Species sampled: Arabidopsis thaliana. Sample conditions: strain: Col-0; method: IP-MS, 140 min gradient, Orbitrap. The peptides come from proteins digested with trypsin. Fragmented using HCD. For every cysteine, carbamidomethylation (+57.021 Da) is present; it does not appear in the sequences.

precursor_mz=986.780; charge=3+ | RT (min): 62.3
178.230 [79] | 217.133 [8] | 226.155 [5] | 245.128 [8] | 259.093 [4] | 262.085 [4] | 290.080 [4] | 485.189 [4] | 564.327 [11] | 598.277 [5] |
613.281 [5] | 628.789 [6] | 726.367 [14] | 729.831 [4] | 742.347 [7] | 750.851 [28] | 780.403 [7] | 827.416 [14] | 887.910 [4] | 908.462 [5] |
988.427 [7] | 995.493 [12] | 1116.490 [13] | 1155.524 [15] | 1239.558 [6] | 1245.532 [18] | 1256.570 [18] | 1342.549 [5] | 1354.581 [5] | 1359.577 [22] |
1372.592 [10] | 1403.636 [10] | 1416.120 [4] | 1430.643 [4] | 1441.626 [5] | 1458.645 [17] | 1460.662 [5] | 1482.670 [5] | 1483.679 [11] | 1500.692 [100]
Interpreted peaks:
- 1500.692: y12
- 750.851: y12^2
- 1359.577: b11
- 1245.532: b10
- 1256.570: y10
- 1458.645: b12
- 1155.524: y9
- 726.367: b6
- 827.416: b7
- 1116.490: b9
- 995.493: y8
- 1483.679: y12-NH3
- 564.327: y4
- 1403.636: y11
- 217.133: internal PF-CO
- 245.128: internal PF
- 780.403: y6
- 628.789: y10^2
- 613.281: b5
- 1482.670: y12-H2O
- 1342.549: b11-NH3
- 226.155: b2
- 598.277: internal PEEEI
- 908.462: y7
- 1441.626: b12-NH3
- 1430.643: a12
- 290.080: internal CE
- 729.831: b12^2
- 259.093: internal EE
- 262.085: internal TC
- 485.189: internal PEEE
Proposed sequence: KPEEEITCEENVPFTCSQTDRFNK [99%]
Theoretical neutral mass: 2957.3171 Da
Matched intensity: 75%
Bond coverage: 15 of 23
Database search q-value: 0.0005
Precursor neutral mass: 2957.318 Da
Specificity: one end was not made by the enzyme
Order taken from the database: K1-P2, C8-E9, T19-D20, R21-K24